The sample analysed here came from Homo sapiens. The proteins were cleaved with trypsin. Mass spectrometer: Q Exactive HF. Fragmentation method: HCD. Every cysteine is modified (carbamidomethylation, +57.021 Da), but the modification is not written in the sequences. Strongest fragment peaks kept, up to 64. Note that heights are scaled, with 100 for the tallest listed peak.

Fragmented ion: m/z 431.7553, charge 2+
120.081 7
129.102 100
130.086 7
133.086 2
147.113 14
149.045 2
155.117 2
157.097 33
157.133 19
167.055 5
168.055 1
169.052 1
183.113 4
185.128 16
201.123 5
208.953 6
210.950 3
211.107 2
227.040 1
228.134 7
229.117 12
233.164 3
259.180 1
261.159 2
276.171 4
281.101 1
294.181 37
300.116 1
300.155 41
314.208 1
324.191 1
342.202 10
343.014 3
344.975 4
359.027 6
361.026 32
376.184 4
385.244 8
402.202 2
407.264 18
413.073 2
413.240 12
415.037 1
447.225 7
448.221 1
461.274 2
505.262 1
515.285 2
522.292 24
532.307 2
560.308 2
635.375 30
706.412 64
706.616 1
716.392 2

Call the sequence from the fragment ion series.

The 2+ precursor ion, m/z 431.7553, has neutral mass 861.496 Da.

y series | from C-terminus | start H2O + H+ (19.018):
y1 147.113: +128.095 = K
y2 294.181: +147.068 = F
y3 407.264: +113.083 = L/I
y4 522.292: +115.028 = D
y5 635.375: +113.083 = L/I
y6 706.412: +71.037 = A
How far from the last y ion to MH+? 156.09 = tentatively R, or G + V, order unknown

b series from the N-terminal end, starting value H+ (1.007):
b ion 157.097: +156.090 = tentatively R, or G + V, order unknown
b ion 228.134: +71.037 = A
b ion 716.392: +488.258 = a gap, left open
The last b ion falls 128.10 short of MH+ minus water, which corresponds to K

Sequence with mass gaps: [gap 156.090]ALDLFK. L stands for leucine or isoleucine, which have the same mass.

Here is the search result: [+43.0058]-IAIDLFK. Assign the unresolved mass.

156.090 = [+43.0058]-I (calculated 156.090)
The whole peptide comes to 861.496 Da, against 861.496 measured.

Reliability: 90%
Identified fragments: 120.081 [immonium F], 129.102 [a1], 130.086 [y1-NH3], 147.113 [y1], 157.097 [b1], 157.133 [internal-AI-CO], 185.128 [internal-AI], 201.123 [internal-ID-CO], 228.134 [b2], 229.117 [internal-ID], 233.164 [internal-LF-CO], 261.159 [internal-LF], 276.171 [y2-H2O], 294.181 [y2], 300.155 [internal-AID], 342.202 [internal-IDL], 376.184 [internal-DLF], 407.264 [y3], 413.240 [internal-AIDL], 505.262 [y4-NH3], 522.292 [y4], 635.375 [y5], 706.412 [y6], 716.392 [b6]